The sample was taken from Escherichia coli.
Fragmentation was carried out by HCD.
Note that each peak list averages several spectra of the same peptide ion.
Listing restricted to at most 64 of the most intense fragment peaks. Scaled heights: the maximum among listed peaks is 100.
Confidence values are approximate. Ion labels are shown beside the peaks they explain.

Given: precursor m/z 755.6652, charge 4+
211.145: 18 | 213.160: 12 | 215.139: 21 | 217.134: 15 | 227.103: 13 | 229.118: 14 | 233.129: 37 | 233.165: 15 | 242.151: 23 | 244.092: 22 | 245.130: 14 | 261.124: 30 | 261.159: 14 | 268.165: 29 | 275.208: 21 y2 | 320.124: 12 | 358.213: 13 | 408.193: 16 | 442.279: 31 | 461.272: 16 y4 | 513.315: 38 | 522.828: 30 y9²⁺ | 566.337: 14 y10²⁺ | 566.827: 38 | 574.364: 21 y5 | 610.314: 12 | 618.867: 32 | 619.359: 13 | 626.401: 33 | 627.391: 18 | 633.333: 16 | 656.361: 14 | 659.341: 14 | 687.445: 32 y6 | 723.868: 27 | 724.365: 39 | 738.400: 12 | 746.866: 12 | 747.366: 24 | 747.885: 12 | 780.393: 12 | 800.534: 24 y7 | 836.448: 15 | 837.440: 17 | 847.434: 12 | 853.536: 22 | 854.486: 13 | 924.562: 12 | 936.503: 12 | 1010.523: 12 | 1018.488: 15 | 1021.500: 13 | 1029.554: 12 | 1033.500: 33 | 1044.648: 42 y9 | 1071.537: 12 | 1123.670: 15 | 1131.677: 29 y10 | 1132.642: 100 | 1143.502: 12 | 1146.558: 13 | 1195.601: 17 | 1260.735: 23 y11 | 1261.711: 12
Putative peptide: LSPYFINKPETGAVELESPFILLADKK, 90%
PTMs: none | Intensity explained: 19% | Protein match: Chaperonin GroEL (groEL, P0A6F5) | Protein positions: 200-226